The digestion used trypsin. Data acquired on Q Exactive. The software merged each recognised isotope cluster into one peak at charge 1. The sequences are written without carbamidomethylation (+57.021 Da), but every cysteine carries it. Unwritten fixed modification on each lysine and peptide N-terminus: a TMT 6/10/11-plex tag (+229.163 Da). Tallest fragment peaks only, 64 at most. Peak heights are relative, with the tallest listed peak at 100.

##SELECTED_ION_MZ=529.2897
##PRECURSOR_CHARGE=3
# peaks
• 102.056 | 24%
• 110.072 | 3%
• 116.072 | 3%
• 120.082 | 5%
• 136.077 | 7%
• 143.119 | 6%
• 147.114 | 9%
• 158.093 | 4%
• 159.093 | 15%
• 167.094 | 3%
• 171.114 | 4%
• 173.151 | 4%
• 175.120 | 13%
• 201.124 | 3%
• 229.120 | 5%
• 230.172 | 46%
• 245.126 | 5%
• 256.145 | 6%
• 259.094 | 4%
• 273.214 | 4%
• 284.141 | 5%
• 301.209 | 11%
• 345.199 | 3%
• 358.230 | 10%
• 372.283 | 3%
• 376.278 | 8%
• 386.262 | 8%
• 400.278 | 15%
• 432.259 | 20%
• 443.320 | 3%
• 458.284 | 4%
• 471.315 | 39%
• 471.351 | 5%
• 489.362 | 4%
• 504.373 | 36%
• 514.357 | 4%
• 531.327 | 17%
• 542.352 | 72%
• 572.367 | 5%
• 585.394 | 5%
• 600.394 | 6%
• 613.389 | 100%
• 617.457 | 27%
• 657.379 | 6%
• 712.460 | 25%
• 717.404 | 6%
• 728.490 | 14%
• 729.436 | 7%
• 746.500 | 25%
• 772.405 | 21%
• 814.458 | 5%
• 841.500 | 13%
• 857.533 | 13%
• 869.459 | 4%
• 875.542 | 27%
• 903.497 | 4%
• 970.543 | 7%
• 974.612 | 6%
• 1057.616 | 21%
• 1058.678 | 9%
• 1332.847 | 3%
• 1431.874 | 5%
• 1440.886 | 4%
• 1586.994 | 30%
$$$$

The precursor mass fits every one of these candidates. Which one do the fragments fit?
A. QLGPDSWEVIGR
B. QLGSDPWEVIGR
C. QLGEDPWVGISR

Answer: C
Ion matches (b and y): 3 for A, 3 for B and 10 for C.

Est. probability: 0.99
Annotation: 102.056 imm. E; 158.093 y1-NH3; 159.093 imm. W; 175.120 y1; 230.172 tag ion; 245.126 y2-NH3; 358.230 b1; 432.259 y4; 443.320 a2; 471.315 b2; 531.327 y5; 657.379 b4; 717.404 y6; 772.405 b5; 814.458 y7; 869.459 b6